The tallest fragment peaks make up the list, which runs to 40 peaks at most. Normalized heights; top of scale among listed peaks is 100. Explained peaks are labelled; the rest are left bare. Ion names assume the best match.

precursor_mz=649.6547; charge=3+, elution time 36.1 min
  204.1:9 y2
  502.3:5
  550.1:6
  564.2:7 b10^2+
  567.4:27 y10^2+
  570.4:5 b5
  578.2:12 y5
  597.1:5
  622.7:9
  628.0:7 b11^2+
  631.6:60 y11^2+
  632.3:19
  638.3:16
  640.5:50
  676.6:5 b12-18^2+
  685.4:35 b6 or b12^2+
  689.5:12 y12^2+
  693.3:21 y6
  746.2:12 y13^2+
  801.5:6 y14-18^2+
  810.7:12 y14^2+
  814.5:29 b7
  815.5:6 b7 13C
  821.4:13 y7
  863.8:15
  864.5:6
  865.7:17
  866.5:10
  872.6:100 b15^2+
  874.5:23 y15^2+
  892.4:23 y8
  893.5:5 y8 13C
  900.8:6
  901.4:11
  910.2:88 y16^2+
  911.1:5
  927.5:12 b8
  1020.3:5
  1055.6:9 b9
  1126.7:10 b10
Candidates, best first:
1. KAQELDELQAKDQMDGK (prob. 99%)
PTMs: none
Precursor mass error: +0.4 ppm
Explained intensity: 75%
Protein: Glutamyl-tRNA(Gln) amidotransferase subunit A (gatA, A6QIC8)
Position in protein: 54-70
Observed mass: 1945.942 Da
Residues the ladder does not order: Q13-D15, G16-K17

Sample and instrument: The sample is from Staphylococcus aureus subsp. aureus str. Newman. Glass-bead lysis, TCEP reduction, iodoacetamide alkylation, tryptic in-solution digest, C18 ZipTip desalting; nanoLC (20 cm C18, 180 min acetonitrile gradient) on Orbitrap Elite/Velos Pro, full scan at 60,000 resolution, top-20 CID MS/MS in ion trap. Conditions of this sample: strain: Newman; material: cells; medium: chemically defined medium without methionine; treatment: methionine addition after methionine deprivation; dose: 10 mM methionine; time: 240 min after methionine addition; method: Orbitrap Elite, label-free. Proteins were proteolysed with trypsin. Spectra were acquired by CID fragmentation. Fragment m/z values are accurate only to about 0.5.